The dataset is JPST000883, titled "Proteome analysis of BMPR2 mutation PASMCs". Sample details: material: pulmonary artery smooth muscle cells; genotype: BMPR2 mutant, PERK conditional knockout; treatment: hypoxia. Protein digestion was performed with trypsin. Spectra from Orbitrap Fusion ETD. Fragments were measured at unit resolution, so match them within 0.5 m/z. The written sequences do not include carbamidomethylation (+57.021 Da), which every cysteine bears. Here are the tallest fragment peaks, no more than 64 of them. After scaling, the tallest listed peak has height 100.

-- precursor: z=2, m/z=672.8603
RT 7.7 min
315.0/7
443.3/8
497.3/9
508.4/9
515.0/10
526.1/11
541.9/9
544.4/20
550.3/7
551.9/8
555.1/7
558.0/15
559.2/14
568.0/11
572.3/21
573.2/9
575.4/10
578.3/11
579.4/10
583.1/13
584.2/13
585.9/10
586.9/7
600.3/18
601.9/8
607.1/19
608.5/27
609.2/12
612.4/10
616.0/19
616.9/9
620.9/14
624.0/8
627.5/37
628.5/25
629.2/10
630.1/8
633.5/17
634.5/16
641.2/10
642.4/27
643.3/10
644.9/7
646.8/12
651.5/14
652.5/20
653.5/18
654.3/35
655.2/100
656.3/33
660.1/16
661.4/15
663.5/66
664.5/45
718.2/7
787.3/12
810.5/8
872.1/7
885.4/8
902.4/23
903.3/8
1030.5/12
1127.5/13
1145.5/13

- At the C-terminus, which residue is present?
  Lysine (K)

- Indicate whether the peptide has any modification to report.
  Negative.

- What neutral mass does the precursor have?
  Neutral mass = 2 × (m/z − 1.00728) = 1343.706 Da.

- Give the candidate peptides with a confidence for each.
  1. AKDKDNENVIAK (high)

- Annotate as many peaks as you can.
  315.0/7 [b3]
443.3/8 [b4]
497.3/9 [unknown]
508.4/9 [unknown]
515.0/10 [unknown]
526.1/11 [unknown]
541.9/9 [unknown]
544.4/20 [y5]
550.3/7 [unknown]
551.9/8 [unknown]
555.1/7 [unknown]
558.0/15 [unknown]
559.2/14 [unknown]
568.0/11 [unknown]
572.3/21 [unknown]
573.2/9 [unknown]
575.4/10 [unknown]
578.3/11 [unknown]
579.4/10 [unknown]
583.1/13 [unknown]
584.2/13 [unknown]
585.9/10 [unknown]
586.9/7 [unknown]
600.3/18 [unknown]
601.9/8 [unknown]
607.1/19 [unknown]
608.5/27 [unknown]
609.2/12 [unknown]
612.4/10 [unknown]
616.0/19 [unknown]
616.9/9 [unknown]
620.9/14 [unknown]
624.0/8 [unknown]
627.5/37 [unknown]
628.5/25 [unknown]
629.2/10 [unknown]
630.1/8 [unknown]
633.5/17 [unknown]
634.5/16 [unknown]
641.2/10 [unknown]
642.4/27 [unknown]
643.3/10 [unknown]
644.9/7 [unknown]
646.8/12 [unknown]
651.5/14 [unknown]
652.5/20 [unknown]
653.5/18 [unknown]
654.3/35 [b6-18]
655.2/100 [unknown]
656.3/33 [unknown]
660.1/16 [unknown]
661.4/15 [unknown]
663.5/66 [precursor-18^2]
664.5/45 [unknown]
718.2/7 [unknown]
787.3/12 [y7]
810.5/8 [unknown]
872.1/7 [unknown]
885.4/8 [y8-17]
902.4/23 [y8]
903.3/8 [y8 13C]
1030.5/12 [y9]
1127.5/13 [b10]
1145.5/13 [y10]